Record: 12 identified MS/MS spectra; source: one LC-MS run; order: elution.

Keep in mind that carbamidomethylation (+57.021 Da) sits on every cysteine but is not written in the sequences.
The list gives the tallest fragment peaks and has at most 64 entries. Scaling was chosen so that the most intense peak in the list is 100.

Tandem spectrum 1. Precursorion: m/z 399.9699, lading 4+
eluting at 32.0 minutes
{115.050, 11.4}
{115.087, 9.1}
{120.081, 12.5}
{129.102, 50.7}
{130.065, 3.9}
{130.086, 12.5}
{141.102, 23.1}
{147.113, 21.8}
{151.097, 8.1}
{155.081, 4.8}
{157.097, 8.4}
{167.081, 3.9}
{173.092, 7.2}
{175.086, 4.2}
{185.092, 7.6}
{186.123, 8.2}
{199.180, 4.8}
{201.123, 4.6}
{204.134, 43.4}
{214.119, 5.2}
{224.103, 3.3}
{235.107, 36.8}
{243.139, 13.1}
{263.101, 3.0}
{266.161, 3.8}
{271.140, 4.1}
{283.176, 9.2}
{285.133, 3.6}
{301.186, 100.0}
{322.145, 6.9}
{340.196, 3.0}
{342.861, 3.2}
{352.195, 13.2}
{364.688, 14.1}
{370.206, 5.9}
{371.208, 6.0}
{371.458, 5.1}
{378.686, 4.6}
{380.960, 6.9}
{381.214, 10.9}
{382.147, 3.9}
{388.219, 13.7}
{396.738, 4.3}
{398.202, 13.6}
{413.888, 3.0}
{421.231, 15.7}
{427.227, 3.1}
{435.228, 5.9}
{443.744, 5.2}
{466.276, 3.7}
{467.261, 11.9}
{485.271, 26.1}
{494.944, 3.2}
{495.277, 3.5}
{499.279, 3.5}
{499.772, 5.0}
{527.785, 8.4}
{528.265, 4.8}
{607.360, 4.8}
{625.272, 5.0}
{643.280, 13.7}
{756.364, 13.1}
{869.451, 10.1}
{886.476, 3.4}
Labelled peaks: y1 (147.11); y2 (204.13); y3 (301.19); y3++ (151.10); y4 (388.22); y5 (485.27); y5++ (243.14); b2 (263.10); b5 (643.28); b5++ (322.15); b6 (756.36); b6++ (378.69); b7 (869.45); b7++ (435.23); y1-H2O (129.10); y1-NH3 (130.09); y2-H2O (186.12); y3-H2O (283.18); y4-H2O (370.21); y5-H2O (467.26); b3-H2O (382.15); b5-H2O (625.27); a2 (235.11); int. PG (155.08); int. PS-CO (157.10); int. PS-H2O (167.08); int. PS (185.09); int. HK (266.16); int. FH (285.13); int. K[+114.0429]P (340.20); int. K[+114.0429]PS (427.23); immonium F (120.08)
Candidate peptides:
1. DFHKDILK[+114.0429]PSPGK picked at isotope +1 [99%]

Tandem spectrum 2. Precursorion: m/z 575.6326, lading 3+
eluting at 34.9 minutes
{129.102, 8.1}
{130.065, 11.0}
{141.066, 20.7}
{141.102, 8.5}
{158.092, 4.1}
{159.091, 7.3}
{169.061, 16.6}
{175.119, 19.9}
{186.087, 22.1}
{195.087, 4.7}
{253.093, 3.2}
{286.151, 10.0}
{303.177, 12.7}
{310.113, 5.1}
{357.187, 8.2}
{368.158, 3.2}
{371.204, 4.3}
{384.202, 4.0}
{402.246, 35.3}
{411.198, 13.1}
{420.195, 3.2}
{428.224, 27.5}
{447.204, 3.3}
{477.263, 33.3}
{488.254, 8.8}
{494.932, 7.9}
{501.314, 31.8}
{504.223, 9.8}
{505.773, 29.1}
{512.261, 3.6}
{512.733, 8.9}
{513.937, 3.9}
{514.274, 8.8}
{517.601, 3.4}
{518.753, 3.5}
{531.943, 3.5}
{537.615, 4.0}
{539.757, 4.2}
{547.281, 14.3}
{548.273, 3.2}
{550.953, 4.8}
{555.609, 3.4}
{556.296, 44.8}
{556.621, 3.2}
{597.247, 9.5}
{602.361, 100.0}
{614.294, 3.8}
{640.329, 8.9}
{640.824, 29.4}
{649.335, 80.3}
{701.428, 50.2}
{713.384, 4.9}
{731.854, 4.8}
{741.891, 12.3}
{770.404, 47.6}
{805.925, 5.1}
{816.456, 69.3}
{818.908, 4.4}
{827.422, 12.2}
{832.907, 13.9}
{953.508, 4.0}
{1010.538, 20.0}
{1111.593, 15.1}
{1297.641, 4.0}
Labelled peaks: y1 (175.12); y2 (303.18); y3 (402.25); y4 (501.31); y5 (602.36); y6 (701.43); y7 (816.46); y8 (953.51); y8++ (477.26); y9 (1010.54); y9++ (505.77); y10 (1111.59); y10++ (556.30); y11++ (649.34); y12++ (770.40); y12+++ (513.94); y13++ (827.42); b2 (186.09); b3 (428.22); b8++ (512.73); y2-NH3 (286.15); y11-H2O++ (640.33); y11-NH3++ (640.82); y13-NH3++ (818.91); b2-NH3 (169.06); b3-NH3 (411.20); b8-NH3++ (504.22); a2 (158.09); int. GH (195.09); int. HN[+0.9840] (253.09); int. GHN[+0.9840] (310.11); int. NK[+114.0429] (357.19); immonium W (159.09)
Candidate peptides:
1. ANK[+114.0429]WTGHN[+0.9840]VTVVQR [90%]

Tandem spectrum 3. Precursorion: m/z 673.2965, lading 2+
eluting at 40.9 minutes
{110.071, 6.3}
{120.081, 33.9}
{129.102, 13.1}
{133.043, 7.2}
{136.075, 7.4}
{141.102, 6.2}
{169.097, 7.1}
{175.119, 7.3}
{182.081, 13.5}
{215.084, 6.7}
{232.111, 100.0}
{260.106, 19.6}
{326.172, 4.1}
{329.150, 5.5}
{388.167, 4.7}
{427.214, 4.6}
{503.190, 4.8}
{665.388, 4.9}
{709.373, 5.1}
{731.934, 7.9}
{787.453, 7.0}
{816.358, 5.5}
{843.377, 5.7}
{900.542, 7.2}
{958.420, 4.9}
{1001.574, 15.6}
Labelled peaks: y1 (182.08); y2 (329.15); y8 (958.42); b2 (260.11); b3 (388.17); b4 (503.19); b6 (816.36); a1 (133.04); a2 (232.11); immonium F (120.08); immonium Y (136.08)
Candidate peptides:
1. CVQDAK[+114.0429]GGSFY [99%]

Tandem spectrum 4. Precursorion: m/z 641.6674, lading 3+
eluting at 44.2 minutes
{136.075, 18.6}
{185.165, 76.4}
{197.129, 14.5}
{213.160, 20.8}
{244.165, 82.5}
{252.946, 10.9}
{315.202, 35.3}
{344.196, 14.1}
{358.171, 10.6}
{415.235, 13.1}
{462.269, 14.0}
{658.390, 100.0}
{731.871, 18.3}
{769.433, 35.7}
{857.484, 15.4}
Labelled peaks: y2 (244.17); y3 (315.20); y4 (462.27); y6 (658.39); y8 (857.48); b2 (213.16); a2 (185.17); int. PV (197.13); int. PVF (344.20); int. K[+114.0429]D (358.17); int. PVFA (415.24); immonium Y (136.08)
Candidate peptides:
1. LVK[+114.0429]DGYQM[+15.9949]AQPVFAPK picked at isotope +1 [90%]

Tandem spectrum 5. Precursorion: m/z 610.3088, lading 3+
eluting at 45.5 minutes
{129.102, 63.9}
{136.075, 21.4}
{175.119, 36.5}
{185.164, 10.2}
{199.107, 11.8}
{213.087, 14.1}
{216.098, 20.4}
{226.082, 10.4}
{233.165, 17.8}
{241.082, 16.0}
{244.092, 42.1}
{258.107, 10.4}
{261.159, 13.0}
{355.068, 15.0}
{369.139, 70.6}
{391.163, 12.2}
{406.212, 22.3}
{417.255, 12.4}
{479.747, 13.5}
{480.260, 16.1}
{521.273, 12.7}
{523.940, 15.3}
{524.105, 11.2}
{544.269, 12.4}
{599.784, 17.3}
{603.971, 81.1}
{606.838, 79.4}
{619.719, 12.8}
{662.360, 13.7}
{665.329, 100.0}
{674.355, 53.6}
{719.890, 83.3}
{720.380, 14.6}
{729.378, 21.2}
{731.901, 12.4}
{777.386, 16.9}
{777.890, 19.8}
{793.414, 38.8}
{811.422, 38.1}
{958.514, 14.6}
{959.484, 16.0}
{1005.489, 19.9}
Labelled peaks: y1 (175.12); y2 (417.26); y4 (674.36); y5 (811.42); y5++ (406.21); y6++ (479.75); y7++ (544.27); y9++ (665.33); b2 (258.11); y5-H2O (793.41); y8-H2O++ (599.78); y11-NH3++ (777.39); b2-NH3 (241.08); b3-NH3 (369.14); prec-H2O+++ (603.97); y11-NH3++ M+1 (777.89)
Candidate peptides:
1. QEQLLEEFHQEK[+114.0429]R picked at isotope +1 [90%]

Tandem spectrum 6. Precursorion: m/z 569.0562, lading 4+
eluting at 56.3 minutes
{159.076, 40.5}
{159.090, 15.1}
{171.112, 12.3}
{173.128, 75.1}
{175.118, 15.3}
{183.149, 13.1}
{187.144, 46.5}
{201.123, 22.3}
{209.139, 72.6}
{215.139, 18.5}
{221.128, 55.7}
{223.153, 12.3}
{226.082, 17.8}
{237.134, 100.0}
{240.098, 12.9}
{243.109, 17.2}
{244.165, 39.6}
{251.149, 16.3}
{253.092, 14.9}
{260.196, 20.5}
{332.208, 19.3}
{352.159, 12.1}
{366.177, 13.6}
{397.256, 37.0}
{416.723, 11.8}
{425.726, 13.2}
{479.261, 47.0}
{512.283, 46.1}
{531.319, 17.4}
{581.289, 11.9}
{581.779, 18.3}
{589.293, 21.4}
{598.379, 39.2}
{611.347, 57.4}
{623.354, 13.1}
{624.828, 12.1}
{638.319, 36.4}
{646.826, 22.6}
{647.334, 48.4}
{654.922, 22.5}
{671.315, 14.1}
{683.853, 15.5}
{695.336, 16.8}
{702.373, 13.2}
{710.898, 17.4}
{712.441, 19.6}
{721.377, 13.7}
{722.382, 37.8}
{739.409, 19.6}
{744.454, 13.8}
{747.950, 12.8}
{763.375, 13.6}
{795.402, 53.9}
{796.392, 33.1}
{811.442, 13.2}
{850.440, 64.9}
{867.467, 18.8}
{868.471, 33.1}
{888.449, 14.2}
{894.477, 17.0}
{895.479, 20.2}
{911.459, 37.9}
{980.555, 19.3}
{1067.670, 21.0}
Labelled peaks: y2 (260.20); y3 (397.26); y4 (512.28); y5 (611.35); y6 (739.41); y7 (867.47); y8 (980.56); b2 (237.13); b4 (479.26); b6 (695.34); b10++ (646.83); y6-NH3 (722.38); y7-NH3 (850.44); y7-NH3++ (425.73); b3-H2O (332.21); b9-H2O++ (581.29); b9-NH3++ (581.78); b10-NH3++ (638.32); a2 (209.14); int. VDH (352.16); int. DHL (366.18); y7 M+1 (868.47)
Candidate peptides:
1. HVLESEK[+114.0429]NQLLQQVDHLK picked at isotope +1 [98%]

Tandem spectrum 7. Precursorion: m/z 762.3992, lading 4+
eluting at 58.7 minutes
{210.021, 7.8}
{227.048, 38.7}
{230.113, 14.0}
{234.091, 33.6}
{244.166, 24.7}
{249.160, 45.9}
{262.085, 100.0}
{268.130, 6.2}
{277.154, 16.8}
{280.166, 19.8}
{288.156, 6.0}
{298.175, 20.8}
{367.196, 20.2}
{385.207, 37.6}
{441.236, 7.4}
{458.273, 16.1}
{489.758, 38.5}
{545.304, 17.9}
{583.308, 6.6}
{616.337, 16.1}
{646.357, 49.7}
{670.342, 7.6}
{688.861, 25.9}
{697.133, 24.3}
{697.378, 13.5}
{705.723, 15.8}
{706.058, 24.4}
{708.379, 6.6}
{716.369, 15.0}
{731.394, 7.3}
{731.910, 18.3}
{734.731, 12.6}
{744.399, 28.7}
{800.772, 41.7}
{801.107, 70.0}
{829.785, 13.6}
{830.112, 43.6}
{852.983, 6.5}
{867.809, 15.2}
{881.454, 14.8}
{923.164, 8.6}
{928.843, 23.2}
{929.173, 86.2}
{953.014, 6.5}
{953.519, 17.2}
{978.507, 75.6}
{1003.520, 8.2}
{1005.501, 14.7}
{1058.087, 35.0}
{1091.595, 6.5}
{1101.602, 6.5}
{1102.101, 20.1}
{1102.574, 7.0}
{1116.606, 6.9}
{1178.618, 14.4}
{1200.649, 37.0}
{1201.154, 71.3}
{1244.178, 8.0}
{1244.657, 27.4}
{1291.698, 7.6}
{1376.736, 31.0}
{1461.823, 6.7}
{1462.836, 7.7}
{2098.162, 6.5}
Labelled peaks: y4 (458.27); y5 (545.30); y6 (616.34); y7 (744.40); y8 (881.45); y8++ (441.24); y9 (978.51); y9++ (489.76); y10 (1091.60); y11 (1178.62); y12 (1291.70); y12++ (646.36); y14 (1461.82); y17++ (953.01); y19++ (1058.09); y19+++ (705.72); y20++ (1101.60); y20+++ (734.73); y22++ (1200.65); y22+++ (800.77); y23++ (1244.18); y23+++ (829.79); y26+++ (928.84); b2 (262.09); y19-NH3 (2098.16); a2 (234.09); int. PSL-H2O (280.17); int. SLS (288.16); int. PSL (298.18); int. PSLS (385.21); int. PSLSPT (583.31); y19+++ M+1 (706.06); y22+++ M+1 (801.11); y23+++ M+1 (830.11); y26+++ M+1 (929.17); y17++ M+1 (953.52); y20++ M+1 (1102.10); y22++ M+1 (1201.15); y14 M+1 (1462.84)
Candidate peptides:
1. TCPSLSPTSPLSNK[+114.0429]GILSLPHQASPVSR picked at isotope +1 [99%]

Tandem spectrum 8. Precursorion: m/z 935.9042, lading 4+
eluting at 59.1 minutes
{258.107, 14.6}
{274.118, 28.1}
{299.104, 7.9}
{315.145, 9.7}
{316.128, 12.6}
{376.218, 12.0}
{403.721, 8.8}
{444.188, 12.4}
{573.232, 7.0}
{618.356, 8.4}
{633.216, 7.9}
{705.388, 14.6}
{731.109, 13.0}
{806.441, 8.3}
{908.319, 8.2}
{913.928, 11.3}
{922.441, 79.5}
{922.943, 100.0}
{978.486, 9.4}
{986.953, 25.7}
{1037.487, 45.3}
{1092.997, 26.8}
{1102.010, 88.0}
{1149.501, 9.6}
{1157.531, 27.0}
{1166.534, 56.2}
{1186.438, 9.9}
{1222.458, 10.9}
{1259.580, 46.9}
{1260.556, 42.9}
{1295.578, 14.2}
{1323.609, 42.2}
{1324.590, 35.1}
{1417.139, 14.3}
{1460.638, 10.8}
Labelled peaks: y3 (376.22); y4 (618.36); y5 (705.39); y6 (806.44); y6++ (403.72); y15++ (922.44); y16++ (986.95); y17++ (1037.49); y18++ (1102.01); y19++ (1166.53); y20++ (1259.58); y22++ (1323.61); b8 (908.32); b11 (1222.46); y15-NH3++ (913.93); y18-H2O++ (1093.00); y19-H2O++ (1157.53); b3-H2O (258.11); b4-H2O (444.19); b5-H2O (573.23); int. SW (274.12); int. WGA (315.15); int. WE (316.13); y15++ M+1 (922.94)
Candidate peptides:
1. TSSWEDDSWGAWEETEPREPEEEGNTSK[+114.0429]TQK picked at isotope +1 [90%]

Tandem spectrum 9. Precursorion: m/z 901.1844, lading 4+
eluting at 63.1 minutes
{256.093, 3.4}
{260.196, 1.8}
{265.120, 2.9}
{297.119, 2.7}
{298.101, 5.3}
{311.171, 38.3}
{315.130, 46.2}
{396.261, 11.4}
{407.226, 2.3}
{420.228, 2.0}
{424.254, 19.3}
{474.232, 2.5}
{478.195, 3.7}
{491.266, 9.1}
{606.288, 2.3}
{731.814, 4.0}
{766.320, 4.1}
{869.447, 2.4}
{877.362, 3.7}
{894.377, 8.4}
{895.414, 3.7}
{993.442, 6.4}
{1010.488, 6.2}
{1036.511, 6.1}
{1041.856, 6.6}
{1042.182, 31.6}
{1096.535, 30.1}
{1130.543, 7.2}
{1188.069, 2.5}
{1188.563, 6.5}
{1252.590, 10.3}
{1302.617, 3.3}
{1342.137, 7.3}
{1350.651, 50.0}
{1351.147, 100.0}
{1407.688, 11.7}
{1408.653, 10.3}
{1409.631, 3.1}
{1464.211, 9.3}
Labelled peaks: y2 (260.20); y3 (420.23); y4 (491.27); y5 (606.29); y6 (766.32); y7 (894.38); y8 (993.44); y11 (1408.65); y17++ (1130.54); y18++ (1188.07); y19++ (1252.59); y21++ (1350.65); y23++ (1464.21); y25+++ (1041.86); b3 (315.13); b4 (478.20); y4-NH3 (474.23); y7-NH3 (877.36); y21-NH3++ (1342.14); b3-H2O (297.12); b3-NH3 (298.10); int. PVN (311.17); int. PVNL (424.25); y25+++ M+1 (1042.18); y18++ M+1 (1188.56); y21++ M+1 (1351.15)
Candidate peptides:
1. NAEYPVNLPVEDIQK[+114.0429]RPDQTWVQCDACLK picked at isotope +1 [95%]

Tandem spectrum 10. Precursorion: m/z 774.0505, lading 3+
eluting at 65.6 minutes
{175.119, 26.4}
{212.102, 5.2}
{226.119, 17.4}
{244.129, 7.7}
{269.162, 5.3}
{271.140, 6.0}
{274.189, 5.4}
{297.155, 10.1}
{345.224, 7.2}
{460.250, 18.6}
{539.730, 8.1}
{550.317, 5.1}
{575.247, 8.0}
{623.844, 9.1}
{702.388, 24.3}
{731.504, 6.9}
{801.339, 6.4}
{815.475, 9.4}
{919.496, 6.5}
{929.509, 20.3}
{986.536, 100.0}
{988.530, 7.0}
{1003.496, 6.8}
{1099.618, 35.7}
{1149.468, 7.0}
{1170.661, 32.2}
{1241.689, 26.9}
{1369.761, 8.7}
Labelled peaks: y1 (175.12); y2 (274.19); y3 (345.22); y4 (460.25); y5 (702.39); y6 (815.48); y7 (929.51); y8 (986.54); y9 (1099.62); y9++ (550.32); y10 (1170.66); y11 (1241.69); y12 (1369.76); b3 (244.13); b12 (1149.47); b3-H2O (226.12); b4-H2O (297.16); b9-H2O (801.34); int. QAA (271.14)
Candidate peptides:
1. VGSASSENSMQAALGNLK[+114.0429]DAVR picked at isotope +1 [99%]

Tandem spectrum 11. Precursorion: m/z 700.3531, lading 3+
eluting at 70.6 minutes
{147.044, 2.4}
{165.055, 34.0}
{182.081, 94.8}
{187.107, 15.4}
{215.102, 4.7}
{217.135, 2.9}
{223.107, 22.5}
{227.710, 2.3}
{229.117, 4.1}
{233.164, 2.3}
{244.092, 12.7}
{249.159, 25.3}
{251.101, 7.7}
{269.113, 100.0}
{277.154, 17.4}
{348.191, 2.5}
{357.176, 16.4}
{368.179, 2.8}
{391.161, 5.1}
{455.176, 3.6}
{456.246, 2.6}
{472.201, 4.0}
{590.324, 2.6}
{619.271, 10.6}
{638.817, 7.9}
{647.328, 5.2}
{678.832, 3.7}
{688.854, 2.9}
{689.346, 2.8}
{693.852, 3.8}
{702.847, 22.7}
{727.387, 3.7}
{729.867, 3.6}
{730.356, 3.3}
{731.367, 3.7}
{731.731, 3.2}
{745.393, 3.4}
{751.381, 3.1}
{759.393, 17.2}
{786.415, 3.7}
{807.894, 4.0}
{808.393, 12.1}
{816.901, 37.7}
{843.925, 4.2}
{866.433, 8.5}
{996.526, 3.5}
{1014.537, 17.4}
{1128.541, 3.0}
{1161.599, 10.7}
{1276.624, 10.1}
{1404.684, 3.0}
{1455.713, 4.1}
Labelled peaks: y1 (182.08); y2 (269.11); y3 (368.18); b2 (277.15); b3 (348.19); b4 (590.32); b5 (727.39); b8 (1014.54); b9 (1161.60); b10 (1276.62); b10++ (638.82); b11 (1404.68); b11++ (702.85); b12++ (759.39); b13++ (816.90); b14++ (866.43); y2-H2O (251.10); b8-H2O (996.53); b13-H2O++ (807.89); b13-NH3++ (808.39); a2 (249.16); int. VS (187.11); int. DV (215.10); int. LD (229.12); int. DQ (244.09); int. DQL (357.18); int. FDQ (391.16); int. QLDV (456.25); int. DQLD (472.20)
Candidate peptides:
1. YLAK[+114.0429]HSSIFDQLDVVSY [99%]

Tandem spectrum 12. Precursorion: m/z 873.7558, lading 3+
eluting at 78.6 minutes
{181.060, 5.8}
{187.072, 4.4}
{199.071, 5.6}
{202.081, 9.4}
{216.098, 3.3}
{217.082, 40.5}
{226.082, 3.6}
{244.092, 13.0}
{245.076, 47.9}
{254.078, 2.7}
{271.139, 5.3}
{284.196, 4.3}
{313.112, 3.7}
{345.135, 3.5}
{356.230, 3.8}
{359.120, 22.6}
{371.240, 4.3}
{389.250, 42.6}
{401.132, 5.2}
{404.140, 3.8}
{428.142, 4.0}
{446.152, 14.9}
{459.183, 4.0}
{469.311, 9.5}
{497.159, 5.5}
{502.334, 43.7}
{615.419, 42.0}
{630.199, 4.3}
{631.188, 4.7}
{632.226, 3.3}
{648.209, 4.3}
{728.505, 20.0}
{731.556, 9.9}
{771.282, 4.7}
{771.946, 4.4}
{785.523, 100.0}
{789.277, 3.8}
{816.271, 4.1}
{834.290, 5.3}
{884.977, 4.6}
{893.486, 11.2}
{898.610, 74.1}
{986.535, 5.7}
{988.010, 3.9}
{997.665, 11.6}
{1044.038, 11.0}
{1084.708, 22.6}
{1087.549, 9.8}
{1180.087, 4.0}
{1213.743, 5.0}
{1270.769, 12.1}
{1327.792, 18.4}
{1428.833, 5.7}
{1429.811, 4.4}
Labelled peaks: y2 (389.25); y3 (502.33); y4 (615.42); y5 (728.51); y6 (785.52); y7 (898.61); y8 (997.67); y9 (1084.71); y10 (1213.74); y11 (1270.77); y12 (1327.79); y13 (1428.83); y14++ (771.95); y16++ (893.49); y17++ (986.54); y18++ (1044.04); y19++ (1087.55); b2 (245.08); b3 (359.12); b4 (446.15); b6 (648.21); b7 (834.29); y2-H2O (371.24); y16-NH3++ (884.98); b4-H2O (428.14); b6-H2O (630.20); b6-NH3 (631.19); b7-H2O (816.27); a2 (217.08); int. GE (187.07); int. NS (202.08); int. NT (216.10); int. EN-H2O (226.08); int. EN (244.09); int. LGL (284.20); int. LK[+114.0429] (356.23); int. NSSD (404.14); int. NENT (459.18); int. LLK[+114.0429] (469.31)
Candidate peptides:
1. DENSSDWNENTGGESVLGLLLK[+114.0429]K [99%]

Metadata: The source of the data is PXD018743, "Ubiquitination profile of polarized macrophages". Sample: Mus musculus. Sample conditions: material: macrophages; treatment: vehicle (PBS); extract: K-ε-GG ubiquitin remnant peptide enrichment. The digestion used trypsin. Fragmentation: HCD; instrument: Q Exactive.